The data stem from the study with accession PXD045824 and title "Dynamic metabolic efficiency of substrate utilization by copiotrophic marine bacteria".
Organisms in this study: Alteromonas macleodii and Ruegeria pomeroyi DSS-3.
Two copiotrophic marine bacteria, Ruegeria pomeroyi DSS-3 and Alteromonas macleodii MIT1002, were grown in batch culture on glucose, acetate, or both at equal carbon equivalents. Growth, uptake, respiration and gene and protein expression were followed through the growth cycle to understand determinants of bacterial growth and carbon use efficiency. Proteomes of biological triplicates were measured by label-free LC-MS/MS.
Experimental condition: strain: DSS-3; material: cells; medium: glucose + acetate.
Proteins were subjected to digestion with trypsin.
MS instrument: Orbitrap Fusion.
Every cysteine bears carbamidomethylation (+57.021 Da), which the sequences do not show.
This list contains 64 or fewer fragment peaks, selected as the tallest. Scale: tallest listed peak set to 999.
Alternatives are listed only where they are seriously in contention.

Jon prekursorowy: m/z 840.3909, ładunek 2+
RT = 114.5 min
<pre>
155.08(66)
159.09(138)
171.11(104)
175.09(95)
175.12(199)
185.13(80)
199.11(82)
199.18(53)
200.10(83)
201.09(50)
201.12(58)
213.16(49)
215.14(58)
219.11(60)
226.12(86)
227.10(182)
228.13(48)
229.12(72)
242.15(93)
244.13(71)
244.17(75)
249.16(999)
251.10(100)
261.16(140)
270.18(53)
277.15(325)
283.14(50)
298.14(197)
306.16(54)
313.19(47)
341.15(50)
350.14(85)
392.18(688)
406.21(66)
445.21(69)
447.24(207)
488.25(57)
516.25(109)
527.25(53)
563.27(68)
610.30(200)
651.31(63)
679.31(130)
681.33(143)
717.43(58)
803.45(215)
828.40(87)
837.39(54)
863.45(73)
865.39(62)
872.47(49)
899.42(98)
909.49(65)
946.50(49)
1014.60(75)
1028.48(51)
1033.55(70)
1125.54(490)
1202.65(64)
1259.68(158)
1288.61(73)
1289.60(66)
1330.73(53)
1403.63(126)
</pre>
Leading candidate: YIDYPEAFAYWNK (confident)
Molecular formula: C83H106N16O22
Calculated monoisotopic mass: 1678.7668 Da
Precursor error: +0.3 ppm
Bonds covered: 9 of 12
Protein match: Cytochrome c oxidase subunit 1 (ctaD, Q5LTN0)
Location: 469-481
Protein's organism: Ruegeria pomeroyi
Assignments: a2 249.16; b3 392.18; y9 1125.54; b2 277.15; y3 447.24; y4 610.30; int PEA 298.14; int PE 227.10; y5 681.33; y2 261.16; W immonium 159.09; int PEAFAY 679.31; y11 1403.63; int PEAFA 516.25; y6 828.40; int PE-CO 199.11; int ID 229.12; y2-NH3 244.13; int PEAF 445.21; y9^2 563.27; int AF 219.11; int ID-CO 201.12; y8 1028.48; int EA 201.09